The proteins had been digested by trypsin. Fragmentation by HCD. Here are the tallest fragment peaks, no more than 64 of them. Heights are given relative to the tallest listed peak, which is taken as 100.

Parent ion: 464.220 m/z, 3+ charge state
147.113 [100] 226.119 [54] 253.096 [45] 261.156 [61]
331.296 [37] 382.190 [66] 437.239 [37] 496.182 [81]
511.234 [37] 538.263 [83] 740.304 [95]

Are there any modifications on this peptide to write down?
No, nothing to report.

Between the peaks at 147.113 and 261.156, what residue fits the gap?
Spacing 114.043 -> asparagine (N), residue mass 114.043.

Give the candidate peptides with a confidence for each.
MIHENDINYNK, probability 99%

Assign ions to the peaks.
147.113: y1, 261.156: y2, 382.190: b3, 496.182: internal-HEND, 511.234: b4, 538.263: y4, 740.304: b6

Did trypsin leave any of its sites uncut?
None.

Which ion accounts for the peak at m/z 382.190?
The m/z 382.190 peak is b3, meaning the first 3 residues (MIH), charge 1+.